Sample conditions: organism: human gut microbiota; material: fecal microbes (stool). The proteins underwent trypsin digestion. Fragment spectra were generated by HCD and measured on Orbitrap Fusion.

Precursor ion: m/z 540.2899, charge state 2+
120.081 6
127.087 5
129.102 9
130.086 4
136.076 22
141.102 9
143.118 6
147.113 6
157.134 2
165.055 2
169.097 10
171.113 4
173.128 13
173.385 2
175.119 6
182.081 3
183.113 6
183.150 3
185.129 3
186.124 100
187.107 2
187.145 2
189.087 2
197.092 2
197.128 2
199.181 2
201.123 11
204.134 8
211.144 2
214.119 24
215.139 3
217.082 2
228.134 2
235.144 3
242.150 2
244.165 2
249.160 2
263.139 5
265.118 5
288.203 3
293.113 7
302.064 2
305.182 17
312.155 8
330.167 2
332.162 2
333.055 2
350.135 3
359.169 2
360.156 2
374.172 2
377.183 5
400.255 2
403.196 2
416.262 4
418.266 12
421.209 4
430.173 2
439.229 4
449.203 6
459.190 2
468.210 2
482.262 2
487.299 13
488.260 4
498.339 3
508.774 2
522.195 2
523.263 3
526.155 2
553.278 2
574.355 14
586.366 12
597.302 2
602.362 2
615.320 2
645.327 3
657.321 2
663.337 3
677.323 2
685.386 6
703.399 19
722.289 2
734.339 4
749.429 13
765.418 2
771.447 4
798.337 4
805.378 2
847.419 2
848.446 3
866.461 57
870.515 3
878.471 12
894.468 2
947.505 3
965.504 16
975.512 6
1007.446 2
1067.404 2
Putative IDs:
1. [Carbamyl]-GLYEGVLTGK, 0.75
Matched peaks: 147.11 is y1; 204.13 is y2; 305.18 is y3; 418.27 is y4; 574.36 is y6; 703.40 is y7; 866.46 is y8; 214.12 is b2; 377.18 is b3; 129.10 is y1-H2O; 130.09 is y1-NH3; 187.11 is y2-NH3; 400.26 is y4-H2O; 685.39 is y7-H2O; 848.45 is y8-H2O; 359.17 is b3-H2O; 186.12 is a2; 187.15 is int. LT-CO; 197.13 is int. LT-H2O; 215.14 is int. LT; 265.12 is int. YE-CO; 293.11 is int. YE; 350.14 is int. YEG; 449.20 is int. YEGV; 136.08 is imm. Y